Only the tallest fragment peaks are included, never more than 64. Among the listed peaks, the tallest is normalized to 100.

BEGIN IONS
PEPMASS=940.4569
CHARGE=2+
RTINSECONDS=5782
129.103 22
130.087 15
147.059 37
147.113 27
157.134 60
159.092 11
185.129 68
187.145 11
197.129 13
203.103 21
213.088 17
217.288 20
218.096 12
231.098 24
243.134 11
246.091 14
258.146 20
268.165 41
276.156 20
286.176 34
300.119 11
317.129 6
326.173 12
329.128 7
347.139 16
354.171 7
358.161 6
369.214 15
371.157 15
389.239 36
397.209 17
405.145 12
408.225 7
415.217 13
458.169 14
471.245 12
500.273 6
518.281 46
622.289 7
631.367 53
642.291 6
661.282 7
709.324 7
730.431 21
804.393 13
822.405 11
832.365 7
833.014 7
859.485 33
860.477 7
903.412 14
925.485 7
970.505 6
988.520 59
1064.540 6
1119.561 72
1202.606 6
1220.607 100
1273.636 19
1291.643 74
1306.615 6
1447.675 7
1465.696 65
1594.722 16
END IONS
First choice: ALTEC[+71.0371]ATMEEVLELEK
Certainty: 90%
Close rivals: -
Modifications: propionamide on C5; Molecular formula: C79H134N18O30S2; Monoisotopic mass: 1878.8955 Da; Precursor error: +2.0 ppm; Explained intensity: 80%; Backbone bonds with an ion: 14 of 15; Taxon: Streptococcus mutans
Identified fragments:
1220.607,y10
1291.643,y11
1119.561,y9
185.129,b2
1465.696,y12
157.134,a2
988.520,y8
631.367,y5
518.281,y4
268.165,b3-H2O
389.239,y3
286.176,b3
859.485,y7
147.113,y1
231.098,TE internal
129.103,y1-H2O
730.431,y6
203.103,TE-CO internal
276.156,y2
258.146,y2-H2O
1273.636,y11-H2O
397.209,b4-H2O
213.088,TE-H2O internal
347.139,C[+71.0371]AT internal
1594.722,y13
130.087,y1-NH3
246.091,C[+71.0371]A internal
415.217,b4
218.096,C[+71.0371]A-CO internal
471.245,EEVL internal
405.145,TEC[+71.0371] internal
243.134,LE internal
1447.675,y12-H2O
329.128,C[+71.0371]AT-H2O internal
500.273,y4-H2O
970.505,y8-H2O
642.291,b6-H2O
1202.606,y10-H2O
358.161,EEV internal

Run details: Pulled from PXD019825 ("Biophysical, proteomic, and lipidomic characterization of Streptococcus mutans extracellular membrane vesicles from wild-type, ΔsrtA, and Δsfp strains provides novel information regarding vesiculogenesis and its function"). The material is from Streptococcus mutans serotype C. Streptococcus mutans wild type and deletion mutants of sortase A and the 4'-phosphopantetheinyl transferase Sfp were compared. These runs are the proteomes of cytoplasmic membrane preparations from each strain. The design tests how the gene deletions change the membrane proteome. Conditions of this sample: material: cytoplasmic membrane; medium: Terleckyj defined medium; genotype: srtA deletion. Cleavage enzyme: trypsin. The instrument used was Q Exactive HF.